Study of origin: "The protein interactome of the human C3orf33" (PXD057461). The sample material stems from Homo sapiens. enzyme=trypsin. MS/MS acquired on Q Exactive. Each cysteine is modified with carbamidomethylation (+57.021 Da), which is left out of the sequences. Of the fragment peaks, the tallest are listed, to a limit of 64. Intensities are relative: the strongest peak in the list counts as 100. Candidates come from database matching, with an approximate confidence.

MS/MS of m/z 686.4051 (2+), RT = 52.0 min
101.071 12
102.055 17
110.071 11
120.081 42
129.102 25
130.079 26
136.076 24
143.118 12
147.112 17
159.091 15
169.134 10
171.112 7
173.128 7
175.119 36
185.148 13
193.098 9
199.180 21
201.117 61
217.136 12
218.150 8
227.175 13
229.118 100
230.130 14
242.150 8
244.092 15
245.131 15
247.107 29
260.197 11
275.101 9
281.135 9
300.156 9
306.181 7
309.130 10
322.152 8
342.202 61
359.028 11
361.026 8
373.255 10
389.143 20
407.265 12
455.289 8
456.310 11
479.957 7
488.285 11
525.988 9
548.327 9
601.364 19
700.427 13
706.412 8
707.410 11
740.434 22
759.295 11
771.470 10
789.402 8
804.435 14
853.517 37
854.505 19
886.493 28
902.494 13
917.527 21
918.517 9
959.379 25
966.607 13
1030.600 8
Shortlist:
1. DLLILQQLLM(ox)R (prob. 99%)
PTMs: oxidation on M10 | Chemical formula: C61H110N16O17S | Theoretical neutral mass: 1370.7956 Da | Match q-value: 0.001 | Taxon: Homo sapiens | Measured neutral mass: 1370.796 Da | Stretches of unproven order: D1-L2
Matched peaks:
101.071 12 imm Q
102.055 17 n/a
110.071 11 n/a
120.081 42 n/a
129.102 25 n/a
130.079 26 n/a
136.076 24 n/a
143.118 12 n/a
147.112 17 n/a
159.091 15 n/a
169.134 10 n/a
171.112 7 n/a
173.128 7 n/a
175.119 36 y1
185.148 13 n/a
193.098 9 n/a
199.180 21 n/a
201.117 61 n/a
217.136 12 n/a
218.150 8 n/a
227.175 13 n/a
229.118 100 b2
230.130 14 n/a
242.150 8 n/a
244.092 15 n/a
245.131 15 n/a
247.107 29 n/a
260.197 11 n/a
275.101 9 n/a
281.135 9 n/a
300.156 9 n/a
306.181 7 n/a
309.130 10 n/a
322.152 8 y2
342.202 61 b3
359.028 11 n/a
361.026 8 n/a
373.255 10 n/a
389.143 20 n/a
407.265 12 n/a
455.289 8 b4
456.310 11 n/a
479.957 7 n/a
488.285 11 n/a
525.988 9 n/a
548.327 9 y4
601.364 19 n/a
700.427 13 n/a
706.412 8 n/a
707.410 11 n/a
740.434 22 n/a
759.295 11 n/a
771.470 10 n/a
789.402 8 n/a
804.435 14 y6
853.517 37 n/a
854.505 19 n/a
886.493 28 n/a
902.494 13 n/a
917.527 21 y7
918.517 9 n/a
959.379 25 n/a
966.607 13 y8-64
1030.600 8 y8